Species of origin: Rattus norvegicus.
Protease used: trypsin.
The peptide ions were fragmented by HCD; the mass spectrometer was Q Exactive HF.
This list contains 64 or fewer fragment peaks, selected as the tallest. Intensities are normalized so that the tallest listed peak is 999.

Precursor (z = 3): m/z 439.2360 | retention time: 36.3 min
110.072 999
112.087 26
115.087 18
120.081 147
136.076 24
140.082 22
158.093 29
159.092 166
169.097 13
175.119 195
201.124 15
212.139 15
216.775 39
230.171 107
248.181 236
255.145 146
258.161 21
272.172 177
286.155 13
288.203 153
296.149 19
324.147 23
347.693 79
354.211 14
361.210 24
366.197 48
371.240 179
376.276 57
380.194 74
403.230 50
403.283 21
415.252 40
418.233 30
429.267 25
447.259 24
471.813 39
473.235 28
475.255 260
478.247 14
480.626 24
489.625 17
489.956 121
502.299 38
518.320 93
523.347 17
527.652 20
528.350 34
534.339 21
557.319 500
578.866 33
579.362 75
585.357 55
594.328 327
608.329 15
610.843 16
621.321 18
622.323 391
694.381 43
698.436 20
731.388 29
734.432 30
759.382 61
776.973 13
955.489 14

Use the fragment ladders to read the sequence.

The precursor is at m/z 439.2360, its charge is 3+, and its neutral mass is 1314.686 Da.

For the y series, read from the C-terminus and start from water plus a proton (19.018):
y1 175.119: +156.101 = R
y2 272.172: +97.053 = P
y3 371.240: +99.068 = V
y4 557.319: +186.079 = W
y5 694.381: +137.062 = H
y(n) 955.489: +261.108 = a gap that could be F + N
Last y -> MH+ (whole peptide): 360.20 = M with the terminal +229.16

Here is the b series, read from the N-terminus and starting from a proton (1.007):
b1 361.210: +360.203 = M with the terminal +229.16
b2 418.233: +57.023 = G
b3 475.255: +57.022 = G
b4 622.323: +147.068 = F
b5 759.382: +137.059 = H

The matched peptide is [TMT6plex]-MGGFHWVPR, calculated mass 1314.686 Da.

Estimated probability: 0.99
Fragment annotation:
mz,ion
110.07,imm(H)
112.09,imm(R-NH3)
120.08,imm(F)
158.09,y1-NH3
159.09,imm(W)
175.12,y1
230.17,intact tag
255.15,y2-NH3
258.16,internal WV-CO
272.17,y2
286.16,internal WV
296.15,internal HW-CO
324.15,internal HW
347.69,y5++
354.21,y3-NH3
361.21,b1
371.24,y3
380.19,b5++
418.23,b2
447.26,a3
473.24,b6++
475.26,b3
478.25,y8++
557.32,y4
594.33,a4
622.32,b4
694.38,y5
731.39,a5
759.38,b5
955.49,y8